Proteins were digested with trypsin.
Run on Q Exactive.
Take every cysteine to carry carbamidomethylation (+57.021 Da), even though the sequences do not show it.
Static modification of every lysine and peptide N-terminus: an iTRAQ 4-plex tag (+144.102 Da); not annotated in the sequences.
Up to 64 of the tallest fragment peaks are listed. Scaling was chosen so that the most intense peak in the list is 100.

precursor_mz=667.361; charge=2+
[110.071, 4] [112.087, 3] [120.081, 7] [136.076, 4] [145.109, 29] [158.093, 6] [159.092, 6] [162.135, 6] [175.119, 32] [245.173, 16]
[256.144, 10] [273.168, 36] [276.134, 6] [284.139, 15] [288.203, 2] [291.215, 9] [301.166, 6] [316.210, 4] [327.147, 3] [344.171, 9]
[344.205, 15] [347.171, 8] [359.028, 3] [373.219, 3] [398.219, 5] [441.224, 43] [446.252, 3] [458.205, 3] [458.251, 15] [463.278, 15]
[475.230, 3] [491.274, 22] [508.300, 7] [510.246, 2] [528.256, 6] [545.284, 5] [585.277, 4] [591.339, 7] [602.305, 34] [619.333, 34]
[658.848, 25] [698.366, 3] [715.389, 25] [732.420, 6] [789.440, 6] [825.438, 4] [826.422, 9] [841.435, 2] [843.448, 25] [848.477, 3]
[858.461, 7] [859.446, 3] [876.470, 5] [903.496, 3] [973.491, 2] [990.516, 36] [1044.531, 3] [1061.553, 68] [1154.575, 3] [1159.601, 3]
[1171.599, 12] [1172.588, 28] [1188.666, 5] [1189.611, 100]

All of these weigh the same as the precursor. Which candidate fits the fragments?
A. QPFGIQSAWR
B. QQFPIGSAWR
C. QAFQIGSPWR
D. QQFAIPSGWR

C, peptide QAFQIGSPWR.

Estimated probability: 0.99
Identified fragments:
- 175.12: y_1
- 458.25: y_3
- 545.28: y_4
- 602.31: y_5
- 715.39: y_6
- 843.45: y_7
- 990.52: y_8
- 1061.55: y_9
- 273.17: b_1
- 344.21: b_2
- 491.27: b_3
- 619.33: b_4
- 732.42: b_5
- 789.44: b_6
- 876.47: b_7
- 1159.60: b_9
- 158.09: y_1-NH3
- 344.17: y_2-NH3
- 441.22: y_3-NH3
- 528.26: y_4-NH3
- 585.28: y_5-NH3
- 698.37: y_6-NH3
- 825.44: y_7-H2O
- 826.42: y_7-NH3
- 973.49: y_8-NH3
- 1044.53: y_9-NH3
- 858.46: b_7-H2O
- 859.45: b_7-NH3
- 245.17: a_1
- 316.21: a_2
- 463.28: a_3
- 591.34: a_4
- 848.48: a_7
- 658.85: precursor-NH3++
- 256.14: internal PW-CO
- 276.13: internal FQ
- 284.14: internal PW
- 347.17: internal AFQ
- 112.09: imm R-NH3
- 120.08: imm F
- 159.09: imm W
- 145.11: whole tag